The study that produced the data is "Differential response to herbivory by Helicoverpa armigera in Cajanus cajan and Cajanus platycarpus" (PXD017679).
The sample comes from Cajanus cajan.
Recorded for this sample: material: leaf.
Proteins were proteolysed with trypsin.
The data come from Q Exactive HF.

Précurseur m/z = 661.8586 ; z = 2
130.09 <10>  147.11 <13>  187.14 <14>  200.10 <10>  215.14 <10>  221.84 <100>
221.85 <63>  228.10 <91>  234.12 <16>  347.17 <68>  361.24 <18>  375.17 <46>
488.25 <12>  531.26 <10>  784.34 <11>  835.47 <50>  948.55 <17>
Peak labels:
147.11	y1+
361.24	y3+
835.47	y7+
948.55	y8+
228.10	b2+
375.17	b3+
488.25	b4+
130.09	y1-NH3+
200.10	a2+
347.17	a3+
187.14	int(TI-CO)
215.14	int(TI)
Suggested sequence: (+42.01)-ANFLAQFQTIK
P(correct): 99%
Mods: acetylation on the N-terminus
Chemical formula: C62H95N15O17
Monoisotopic mass: 1321.7030 Da
Error: -0.3 ppm
Matched intensity: 64%
Backbone bonds with an ion: 5 of 10
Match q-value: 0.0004
Source protein: Trafficking protein particle complex subunit 10 (KK1_038725, A0A151RBG2)
Protein positions: 2-12
Taxon: Cajanus cajan